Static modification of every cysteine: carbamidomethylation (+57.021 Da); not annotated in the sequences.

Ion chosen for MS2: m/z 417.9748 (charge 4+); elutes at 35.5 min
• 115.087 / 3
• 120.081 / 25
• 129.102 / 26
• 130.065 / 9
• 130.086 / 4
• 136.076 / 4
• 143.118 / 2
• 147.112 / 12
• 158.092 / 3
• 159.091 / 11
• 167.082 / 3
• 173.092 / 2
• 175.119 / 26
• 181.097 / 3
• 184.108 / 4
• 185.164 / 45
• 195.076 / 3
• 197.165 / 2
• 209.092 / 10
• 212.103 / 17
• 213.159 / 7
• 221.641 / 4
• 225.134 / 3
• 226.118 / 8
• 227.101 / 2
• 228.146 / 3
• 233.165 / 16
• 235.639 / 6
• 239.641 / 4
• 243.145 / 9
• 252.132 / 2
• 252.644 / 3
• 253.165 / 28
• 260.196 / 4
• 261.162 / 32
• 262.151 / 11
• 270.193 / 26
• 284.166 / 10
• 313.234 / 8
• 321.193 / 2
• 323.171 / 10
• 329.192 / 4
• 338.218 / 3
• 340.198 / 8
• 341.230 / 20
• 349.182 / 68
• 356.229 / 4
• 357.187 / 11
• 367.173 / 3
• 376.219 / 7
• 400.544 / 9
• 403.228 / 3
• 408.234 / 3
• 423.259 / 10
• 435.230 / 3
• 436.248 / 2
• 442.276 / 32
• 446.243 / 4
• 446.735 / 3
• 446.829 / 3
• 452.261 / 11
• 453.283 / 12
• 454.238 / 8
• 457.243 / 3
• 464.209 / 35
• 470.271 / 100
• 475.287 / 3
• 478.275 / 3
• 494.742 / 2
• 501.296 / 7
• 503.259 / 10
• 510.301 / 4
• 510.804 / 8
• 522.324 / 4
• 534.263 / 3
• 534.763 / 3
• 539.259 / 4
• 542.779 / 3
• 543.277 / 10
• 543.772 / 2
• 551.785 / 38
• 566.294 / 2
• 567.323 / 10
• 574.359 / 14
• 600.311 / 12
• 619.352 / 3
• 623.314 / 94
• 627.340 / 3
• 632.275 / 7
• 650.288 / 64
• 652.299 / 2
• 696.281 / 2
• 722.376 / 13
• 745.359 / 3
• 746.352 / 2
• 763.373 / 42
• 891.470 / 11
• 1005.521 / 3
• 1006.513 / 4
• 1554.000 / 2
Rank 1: LRAEPPNKLWDSSR, probability 99%
PTMs: none; Formula: C73H117N23O22; Calculated monoisotopic mass: 1667.8744 Da; Mass error: -2.5 ppm; Explained intensity: 61%; Bonds covered: 12 of 13; From protein: Dual specificity protein kinase CLK2 (CLK2, P49760); Precursor neutral mass: 1667.870 Da; Residues the ladder does not order: L1-R2
Marked peaks:
158.092 y1-NH3
159.091 imm. W
175.119 y1
184.108 internal-PN-CO
209.092 internal-EP-H2O
212.103 internal-PN
227.101 internal-EP
228.146 internal-RA
235.639 b4 2+
243.145 internal-NK
253.165 b2-NH3
262.151 y2
270.193 b2
284.166 b5 2+
313.234 a3
340.198 internal-PNK
341.230 b3
349.182 y3
356.229 internal-NKL
357.187 internal-RAE
400.544 y10 3+
442.276 a4
452.261 b4-H2O
453.283 internal-PNKL
454.238 internal-RAEP
464.209 y4
470.271 b4
494.742 y8-NH3 2+
501.296 b9-H2O 2+
503.259 y8 2+
510.301 b9 2+
542.779 y9-H2O 2+
543.277 y9-NH3 2+
551.785 y9 2+
567.323 b5
600.311 y10 2+
632.275 y5-H2O
650.288 y5
745.359 y6-H2O
746.352 y6-NH3
763.373 y6
891.470 y7

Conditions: The sample is from Homo sapiens. The protein sample was treated with trypsin for digestion. The fragmentation method was HCD.